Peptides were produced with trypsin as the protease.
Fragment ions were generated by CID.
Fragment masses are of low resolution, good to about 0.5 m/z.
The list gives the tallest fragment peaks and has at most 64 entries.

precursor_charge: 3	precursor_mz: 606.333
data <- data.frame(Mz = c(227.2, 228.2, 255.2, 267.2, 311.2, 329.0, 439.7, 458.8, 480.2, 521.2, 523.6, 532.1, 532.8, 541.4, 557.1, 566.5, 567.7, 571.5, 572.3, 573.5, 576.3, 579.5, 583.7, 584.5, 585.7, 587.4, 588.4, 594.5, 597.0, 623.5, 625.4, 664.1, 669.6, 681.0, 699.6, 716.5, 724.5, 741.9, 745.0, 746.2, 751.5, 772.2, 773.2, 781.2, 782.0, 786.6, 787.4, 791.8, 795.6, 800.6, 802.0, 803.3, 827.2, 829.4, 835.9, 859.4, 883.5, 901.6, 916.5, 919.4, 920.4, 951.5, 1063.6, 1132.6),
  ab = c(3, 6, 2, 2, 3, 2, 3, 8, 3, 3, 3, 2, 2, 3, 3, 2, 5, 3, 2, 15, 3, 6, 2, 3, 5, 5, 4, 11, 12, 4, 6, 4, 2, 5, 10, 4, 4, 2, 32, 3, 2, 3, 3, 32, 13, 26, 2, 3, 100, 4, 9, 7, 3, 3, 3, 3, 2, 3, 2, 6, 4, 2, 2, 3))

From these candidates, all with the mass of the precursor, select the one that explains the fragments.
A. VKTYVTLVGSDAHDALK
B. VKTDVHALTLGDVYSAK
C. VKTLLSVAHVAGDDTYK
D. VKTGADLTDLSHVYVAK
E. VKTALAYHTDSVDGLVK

D; VKTGADLTDLSHVYVAK. Matched b and y ions: 7 for A, 10 for B, 8 for C, 21 for D and 9 for E.

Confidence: high
Annotation: y15++ at 795.6, y14++ at 745.0, y16+++ at 573.5, y6-NH3 at 699.6, y8++ at 458.8, b2 at 228.2, y5 at 579.5, y12++ at 681.0, y11++ at 623.5, b15++ at 800.6, y4 at 480.2, y10 at 1132.6, b9 at 901.6, y8 at 916.5, b13++ at 669.6